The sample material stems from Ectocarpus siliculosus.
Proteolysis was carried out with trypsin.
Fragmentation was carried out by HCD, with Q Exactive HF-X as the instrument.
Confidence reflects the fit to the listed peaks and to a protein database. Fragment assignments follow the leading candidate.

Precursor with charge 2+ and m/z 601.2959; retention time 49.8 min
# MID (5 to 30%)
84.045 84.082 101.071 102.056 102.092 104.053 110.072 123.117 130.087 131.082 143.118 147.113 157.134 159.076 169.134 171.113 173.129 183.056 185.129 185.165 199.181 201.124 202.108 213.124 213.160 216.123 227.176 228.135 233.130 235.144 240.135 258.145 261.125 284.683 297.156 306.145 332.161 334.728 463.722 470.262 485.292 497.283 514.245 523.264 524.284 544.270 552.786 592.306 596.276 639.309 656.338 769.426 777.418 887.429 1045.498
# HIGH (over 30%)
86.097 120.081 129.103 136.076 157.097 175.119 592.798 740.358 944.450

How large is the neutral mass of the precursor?
Multiplying (m/z − 1.00728) by 2 gives a neutral mass of 1200.577 Da.

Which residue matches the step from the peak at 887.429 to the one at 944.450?
For a gap of 57.021, the match is glycine (G), with residue mass 57.021.

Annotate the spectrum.
175.119 is y1+ +R, 524.284 is y4+ +SYV, 639.309 is y5+ +D, 740.358 is y6+ +T, 887.429 is y7+ +F, 944.450 is y8+ +G, 1045.498 is y9+ +T, 157.097 is b2+ +GV, 258.145 is b3+ +T, 463.722 is y8-H2O++, 514.245 is y9-H2O++, 240.135 is b3-H2O+, 297.156 is b4-H2O+, 129.103 is a2+, 131.082 is int TG-CO, 159.076 is int TG, 173.129 is int VT-CO, 201.124 is int VT, 306.145 is int TGF, 120.081 is imm(F), 136.076 is imm(Y)

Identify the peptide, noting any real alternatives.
{"GVTGFTDSYVR": "confident, 99%"}